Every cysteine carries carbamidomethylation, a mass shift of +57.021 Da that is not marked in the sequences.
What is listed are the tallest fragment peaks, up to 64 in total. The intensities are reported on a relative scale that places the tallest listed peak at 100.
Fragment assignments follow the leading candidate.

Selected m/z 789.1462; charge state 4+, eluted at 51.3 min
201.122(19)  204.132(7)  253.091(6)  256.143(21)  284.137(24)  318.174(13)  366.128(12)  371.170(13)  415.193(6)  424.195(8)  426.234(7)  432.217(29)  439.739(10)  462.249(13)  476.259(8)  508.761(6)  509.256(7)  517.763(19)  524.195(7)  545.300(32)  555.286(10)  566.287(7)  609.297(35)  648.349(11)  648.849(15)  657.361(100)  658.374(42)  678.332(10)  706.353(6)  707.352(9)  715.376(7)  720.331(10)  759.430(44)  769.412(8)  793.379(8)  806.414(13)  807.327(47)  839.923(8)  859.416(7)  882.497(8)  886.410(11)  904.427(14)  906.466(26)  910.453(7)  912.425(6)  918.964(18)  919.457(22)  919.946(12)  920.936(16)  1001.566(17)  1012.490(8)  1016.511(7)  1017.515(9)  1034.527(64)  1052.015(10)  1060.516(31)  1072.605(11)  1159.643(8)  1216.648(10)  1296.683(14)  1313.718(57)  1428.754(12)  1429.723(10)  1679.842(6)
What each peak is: y2+ at 204.132 | y3+ at 318.174 | y4+ at 432.217 | y5+ at 545.300 | y7+ at 759.430 | y8+ at 1001.566 | y9+ at 1072.605 | y10+ at 1159.643 | y11+ at 1216.648 | y12+ at 1313.718 | y12++ at 657.361 | y13+ at 1428.754 | y15++ at 839.923 | y17++ at 918.964 | y19++ at 1060.516 | y19+++ at 707.352 | b5+ at 609.297 | b6+ at 706.353 | b7+ at 793.379 | b8+ at 906.466 | b9+ at 1034.527 | b9++ at 517.763 | b10++ at 566.287 | b16++ at 920.936 | y4-NH3+ at 415.193 | y12-NH3+ at 1296.683 | y12-H2O++ at 648.349 | y12-NH3++ at 648.849 | y17-NH3++ at 910.453 | y19-NH3++ at 1052.015 | b4-H2O+ at 476.259 | b9-H2O+ at 1016.511 | b9-NH3+ at 1017.515 | b9-H2O++ at 508.761 | b9-NH3++ at 509.256 | b16-NH3++ at 912.425 | a2+ at 201.122 | int(HD) at 253.091 | int(PW-CO) at 256.143 | int(PW) at 284.137 | int(SYD) at 366.128 | int(PWS) at 371.170 | int(PSLQ) at 426.234 | int(PGSAK(gg)) at 555.286
Proposed sequence: DIKHDPSLQPWSASYDPGSAK(gg)TILNNGK, 99%
PTMs: a diglycine remnant of ubiquitin on K21 | Formula: C138H213N39O46 | Share of listed intensity explained: 75% | Bond coverage: 19 of 27 | From protein: Carbonic anhydrase 3 (Ca3, P16015) | Location: 37-64 | Stretches of unproven order: D1-D5, S12-A13, S14-Y15, T22-I23, G27-K28

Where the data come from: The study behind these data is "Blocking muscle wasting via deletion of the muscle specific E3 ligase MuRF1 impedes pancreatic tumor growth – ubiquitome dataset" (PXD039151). Taxonomy: Mus musculus. The sample: material: tibialis anterior muscle (pooled); extract: diGly (K-ε-GG) ubiquitin remnant peptide enrichment. Enzyme: trypsin. The fragmentation method was HCD, and the measurements were made on Orbitrap Fusion Lumos.